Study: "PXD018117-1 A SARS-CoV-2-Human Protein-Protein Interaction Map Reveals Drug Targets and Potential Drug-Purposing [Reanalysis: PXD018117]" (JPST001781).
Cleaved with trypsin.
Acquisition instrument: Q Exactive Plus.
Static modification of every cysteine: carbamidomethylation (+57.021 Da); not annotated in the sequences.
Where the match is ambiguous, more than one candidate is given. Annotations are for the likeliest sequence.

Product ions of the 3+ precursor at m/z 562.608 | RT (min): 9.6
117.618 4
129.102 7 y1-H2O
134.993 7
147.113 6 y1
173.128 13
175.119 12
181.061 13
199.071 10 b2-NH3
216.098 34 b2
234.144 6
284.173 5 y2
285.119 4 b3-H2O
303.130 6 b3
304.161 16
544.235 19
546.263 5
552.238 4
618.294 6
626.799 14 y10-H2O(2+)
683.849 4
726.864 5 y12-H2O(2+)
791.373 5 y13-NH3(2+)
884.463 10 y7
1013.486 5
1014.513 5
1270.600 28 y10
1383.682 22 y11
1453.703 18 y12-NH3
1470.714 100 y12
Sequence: SQSIEQESQEKQHK
Match confidence: almost certain, 99%
Modifications: none
Chemical formula: C68H112N22O28
Calculated mass: 1684.8016 Da
Share of listed intensity explained: 70%
Bonds covered: 6 of 13
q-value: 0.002
Precursor neutral mass: 1684.802 Da
Order not shown by the fragments: S1-Q2, E5-E7, S8-Q12